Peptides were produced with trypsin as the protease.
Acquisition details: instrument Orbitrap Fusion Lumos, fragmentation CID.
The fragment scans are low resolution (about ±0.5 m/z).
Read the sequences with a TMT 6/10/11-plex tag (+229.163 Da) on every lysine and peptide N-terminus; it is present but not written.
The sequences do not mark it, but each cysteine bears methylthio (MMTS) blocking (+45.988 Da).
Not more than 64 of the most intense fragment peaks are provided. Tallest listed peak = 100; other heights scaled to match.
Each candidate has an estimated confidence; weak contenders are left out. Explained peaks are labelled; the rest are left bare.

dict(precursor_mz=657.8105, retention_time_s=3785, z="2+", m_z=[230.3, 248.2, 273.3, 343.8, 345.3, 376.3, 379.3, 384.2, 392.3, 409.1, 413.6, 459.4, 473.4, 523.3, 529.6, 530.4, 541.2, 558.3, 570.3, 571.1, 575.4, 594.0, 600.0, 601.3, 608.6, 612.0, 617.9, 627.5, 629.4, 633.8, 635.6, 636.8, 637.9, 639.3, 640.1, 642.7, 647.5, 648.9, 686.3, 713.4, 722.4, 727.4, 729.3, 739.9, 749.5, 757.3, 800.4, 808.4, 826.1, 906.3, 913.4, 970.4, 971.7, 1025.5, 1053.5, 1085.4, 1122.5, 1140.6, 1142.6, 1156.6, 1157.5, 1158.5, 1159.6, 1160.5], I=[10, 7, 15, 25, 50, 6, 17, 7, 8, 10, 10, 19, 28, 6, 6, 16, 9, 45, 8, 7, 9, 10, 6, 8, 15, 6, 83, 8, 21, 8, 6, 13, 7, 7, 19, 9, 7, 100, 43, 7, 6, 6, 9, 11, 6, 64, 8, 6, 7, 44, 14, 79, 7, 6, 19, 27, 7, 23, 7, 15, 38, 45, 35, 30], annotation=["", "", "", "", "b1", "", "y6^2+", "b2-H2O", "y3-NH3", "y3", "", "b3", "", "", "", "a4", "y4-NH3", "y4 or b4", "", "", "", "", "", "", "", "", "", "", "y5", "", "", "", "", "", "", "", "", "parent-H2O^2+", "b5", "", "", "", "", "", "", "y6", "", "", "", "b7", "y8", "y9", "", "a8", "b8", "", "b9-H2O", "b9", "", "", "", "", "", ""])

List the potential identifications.
DGGVQACFSR (prob. 99%)

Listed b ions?
b1, b3, b5, b7, b8 and b9.

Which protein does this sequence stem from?
Guanine nucleotide-binding protein G(i) subunit alpha-3 (GNAI3, P08754), residues 133 to 142.

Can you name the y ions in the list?
y3, y5, y6, y8 and y9.